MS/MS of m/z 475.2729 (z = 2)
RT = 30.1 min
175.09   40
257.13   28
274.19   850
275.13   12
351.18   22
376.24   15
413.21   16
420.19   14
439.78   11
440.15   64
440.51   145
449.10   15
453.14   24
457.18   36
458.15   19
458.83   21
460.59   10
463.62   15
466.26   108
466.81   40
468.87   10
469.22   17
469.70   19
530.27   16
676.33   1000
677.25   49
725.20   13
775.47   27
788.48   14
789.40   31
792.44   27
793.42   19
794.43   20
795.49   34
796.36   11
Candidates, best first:
* [+304.2071]-AGAGDVR (confidence 80%)
* something unlisted (confidence 20%)
Precursor neutral mass: 948.531 Da
Assignments: {"175.09": "y1", "274.19": "y2", "676.33": "b5", "775.47": "b6", "257.13": "y2-NH3", "466.26": "p-H2O++", "677.25": "b5 M+1"}

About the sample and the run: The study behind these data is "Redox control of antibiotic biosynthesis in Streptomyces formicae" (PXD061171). Biological source: Streptomyces formicae. Recorded for this sample: material: whole-cell biomass; medium: SFM agar; time: 5 days growth. The proteins were cleaved with trypsin. Acquired on Orbitrap Eclipse with CID. Fragment m/z values are accurate only to about 0.5.